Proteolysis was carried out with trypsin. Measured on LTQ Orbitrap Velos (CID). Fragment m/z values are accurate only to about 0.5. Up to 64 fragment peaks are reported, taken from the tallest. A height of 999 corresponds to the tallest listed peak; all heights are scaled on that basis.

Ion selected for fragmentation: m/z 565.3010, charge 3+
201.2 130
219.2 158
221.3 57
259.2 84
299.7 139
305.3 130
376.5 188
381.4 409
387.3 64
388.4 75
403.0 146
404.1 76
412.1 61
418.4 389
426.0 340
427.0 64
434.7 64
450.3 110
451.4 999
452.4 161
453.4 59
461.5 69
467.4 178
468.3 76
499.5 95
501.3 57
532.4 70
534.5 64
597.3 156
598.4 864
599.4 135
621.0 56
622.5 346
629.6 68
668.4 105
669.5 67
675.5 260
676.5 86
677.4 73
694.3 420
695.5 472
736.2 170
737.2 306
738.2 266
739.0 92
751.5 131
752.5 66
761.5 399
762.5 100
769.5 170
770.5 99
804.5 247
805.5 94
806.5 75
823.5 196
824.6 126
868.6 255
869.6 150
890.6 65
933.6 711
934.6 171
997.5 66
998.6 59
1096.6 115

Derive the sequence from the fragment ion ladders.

The neutral mass of the precursor (m/z 565.3010, 3+) is 1692.881 Da.

y fragments, read from the C-terminus, starting with one water and one proton (19.018):
y1 451.4: +432.4 = K(+304.21)
y2 598.4: +147.0 = maybe F, or M(+15.99)
y3 761.5: +163.1 = Y
y4 890.6: +129.1 = E
Mass difference, last y ion to MH+: 803.3 = unidentified residues

We read the b series from the N-terminus, starting from a proton (1.007):
b1 418.4: +417.4 = L/I with the terminal +304.21
b3 675.5: +257.1 = a gap that may be A + W, or C(+57.02) + P, or E + Q, or R + T (this step gives no order)
b4 804.5: +129.0 = E
b5 933.6: +129.1 = E
b6 1096.6: +163.0 = Y
MH+ - H2O - last b ion: 579.3 = a gap that may be F + K(+304.21), or K(+304.21) + M(+15.99) (this step gives no order)

That gives (itraq8)-L[257.1 Da]EEY[147.0 Da]K(itraq8); these steps do not settle the rest. L = Leu or Ile.

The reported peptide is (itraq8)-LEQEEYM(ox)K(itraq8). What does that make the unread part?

Gap 257.1 -> EQ (257.101)
Gap 147.0 -> M(ox) (147.035)
Total: 1692.885 Da calculated, 1692.881 Da from the precursor.

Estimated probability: 0.99
Interpreted peaks:
451.4: y1+
598.4: y2+
933.6: b5+
381.4: y3++
761.5: y3+
418.4: b1+
622.5: b7++
675.5: b3+
804.5: b4+
467.4: b5++
934.6: b5+ 13C
452.4: y1+ 13C
403.0: b4++
299.7: y2++
599.4: y2+ 13C
1096.6: b6+
762.5: y3+ 13C
805.5: b4+ 13C
676.5: b3+ 13C
890.6: y4+
501.3: y5-H2O++